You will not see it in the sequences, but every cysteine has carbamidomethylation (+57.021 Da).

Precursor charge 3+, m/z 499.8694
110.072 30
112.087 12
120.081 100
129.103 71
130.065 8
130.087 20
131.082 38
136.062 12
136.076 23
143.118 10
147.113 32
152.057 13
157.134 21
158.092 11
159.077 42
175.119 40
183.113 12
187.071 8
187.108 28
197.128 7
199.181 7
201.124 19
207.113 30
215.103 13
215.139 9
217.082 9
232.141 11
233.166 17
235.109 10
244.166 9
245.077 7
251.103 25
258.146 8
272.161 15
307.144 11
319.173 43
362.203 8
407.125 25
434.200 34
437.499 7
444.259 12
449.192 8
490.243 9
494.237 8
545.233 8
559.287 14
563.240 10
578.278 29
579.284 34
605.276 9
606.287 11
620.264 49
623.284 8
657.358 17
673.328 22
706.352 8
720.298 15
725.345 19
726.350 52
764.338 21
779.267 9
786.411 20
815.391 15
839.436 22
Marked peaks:
110.072 imm. H
112.087 imm. R-NH3
120.081 imm. F
158.092 y1-NH3
175.119 y1
232.141 y2
319.173 y3
434.200 y4
545.233 y5-H2O
563.240 y5
620.264 y6
779.267 b6
Putative peptide: LEHQFAVGEDSGR + an iron(III) ion in place of three protons (+52.911 Da) (site open)
Confidence in the match: strong, 90%
Taxon: Homo sapiens

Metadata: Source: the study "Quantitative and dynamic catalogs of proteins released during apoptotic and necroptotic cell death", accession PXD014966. Sample species: Homo sapiens. The sample: treatment: vehicle (DMSO); time: 7 h; method: label-free. Enzyme used for proteolysis: trypsin. MS/MS fragmentation: HCD.